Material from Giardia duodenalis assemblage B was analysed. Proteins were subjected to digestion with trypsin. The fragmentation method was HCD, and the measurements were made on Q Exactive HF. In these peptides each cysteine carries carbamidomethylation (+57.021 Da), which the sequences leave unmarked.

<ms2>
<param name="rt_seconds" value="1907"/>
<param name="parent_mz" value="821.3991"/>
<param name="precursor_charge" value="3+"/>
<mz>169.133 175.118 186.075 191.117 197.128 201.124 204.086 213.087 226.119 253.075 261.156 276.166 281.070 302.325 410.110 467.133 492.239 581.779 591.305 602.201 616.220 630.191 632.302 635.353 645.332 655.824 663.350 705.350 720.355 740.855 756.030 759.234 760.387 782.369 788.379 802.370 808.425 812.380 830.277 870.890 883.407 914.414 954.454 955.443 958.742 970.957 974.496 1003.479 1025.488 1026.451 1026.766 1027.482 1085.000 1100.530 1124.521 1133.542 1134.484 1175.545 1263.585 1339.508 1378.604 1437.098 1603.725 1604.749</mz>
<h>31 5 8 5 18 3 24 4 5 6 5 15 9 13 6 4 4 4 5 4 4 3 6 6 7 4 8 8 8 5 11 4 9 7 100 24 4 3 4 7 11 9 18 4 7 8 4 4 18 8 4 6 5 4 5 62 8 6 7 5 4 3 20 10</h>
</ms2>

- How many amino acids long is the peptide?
  22 residues long.

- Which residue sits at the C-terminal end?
  Arginine (R).

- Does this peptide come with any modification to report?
  None.

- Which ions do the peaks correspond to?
  175.118: y1, 276.166: y2, 492.239: y4, 591.305: y5, 720.355: y6, 883.407: y7, 954.454: y8, 1025.488: y9, 581.779: y10(2+), 1263.585: y11, 632.302: y11(2+), 1378.604: y12, 1603.725: y14, 802.370: y14(2+), 870.890: y15(2+), 914.414: y16(2+), 970.957: y17(2+), 1027.482: y18(2+), 1085.000: y19(2+), 1133.542: y20(2+), 756.030: y20(3+), 788.379: y21(3+), 197.128: b2, 1124.521: y20-18(2+), 169.133: a2, 201.124: int LS, 213.087: int PD, 226.119: int PQ

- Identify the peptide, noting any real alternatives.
  VPPDILSHPQDTHAAYEVSETR (prob. 99%)